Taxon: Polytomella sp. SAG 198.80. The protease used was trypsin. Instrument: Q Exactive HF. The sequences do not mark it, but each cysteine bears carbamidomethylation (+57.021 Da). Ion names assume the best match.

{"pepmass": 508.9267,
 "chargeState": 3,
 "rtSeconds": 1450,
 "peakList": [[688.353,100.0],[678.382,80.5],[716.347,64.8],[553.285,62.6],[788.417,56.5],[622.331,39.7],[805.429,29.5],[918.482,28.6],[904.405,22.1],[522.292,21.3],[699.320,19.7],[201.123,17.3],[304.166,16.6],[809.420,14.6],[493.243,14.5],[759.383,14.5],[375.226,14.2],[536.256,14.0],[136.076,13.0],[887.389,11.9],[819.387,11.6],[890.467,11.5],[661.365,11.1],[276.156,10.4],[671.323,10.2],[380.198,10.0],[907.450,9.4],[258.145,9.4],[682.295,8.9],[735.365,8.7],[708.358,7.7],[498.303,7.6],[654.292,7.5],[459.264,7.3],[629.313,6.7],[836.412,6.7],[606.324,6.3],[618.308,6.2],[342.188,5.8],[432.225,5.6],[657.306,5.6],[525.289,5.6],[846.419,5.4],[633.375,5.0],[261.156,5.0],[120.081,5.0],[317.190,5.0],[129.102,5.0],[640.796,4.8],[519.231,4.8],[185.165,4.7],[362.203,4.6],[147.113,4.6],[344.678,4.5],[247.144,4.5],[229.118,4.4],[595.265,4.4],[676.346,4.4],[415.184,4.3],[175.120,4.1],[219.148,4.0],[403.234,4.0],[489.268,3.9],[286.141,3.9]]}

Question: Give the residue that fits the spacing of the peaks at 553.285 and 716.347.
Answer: The gap is 163.062, which matches tyrosine (Y), residue mass 163.063.

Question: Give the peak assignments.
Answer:
| m/z | ion |
|---|---|
| 147.113 | y1+ |
| 276.156 | y2+ |
| 375.226 | y3+ |
| 522.292 | y4+ |
| 678.382 | y6+ |
| 809.420 | y7+ |
| 342.188 | b3+ |
| 553.285 | b5+ |
| 716.347 | b6+ |
| 904.405 | b8+ |
| 129.102 | y1-H2O+ |
| 258.145 | y2-H2O+ |
| 536.256 | b5-NH3+ |
| 699.320 | b6-NH3+ |
| 887.389 | b8-NH3+ |
| 525.289 | a5+ |
| 688.353 | a6+ |
| 201.123 | int. VE-CO |
| 219.148 | int. VF-CO |
| 229.118 | int. VE |
| 247.144 | int. VF |
| 304.166 | int. GVF |
| 403.234 | int. GVFV |
| 120.081 | imm(F) |
| 136.076 | imm(Y) |

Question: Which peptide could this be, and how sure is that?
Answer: NARPNYMGVFVEK
Confidence in the match: 99%

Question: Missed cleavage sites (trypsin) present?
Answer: Missed sites: 0.

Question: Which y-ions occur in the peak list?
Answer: y1, y2, y3, y4, y6 and y7.

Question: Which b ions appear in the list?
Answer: b3, b5, b6 and b8.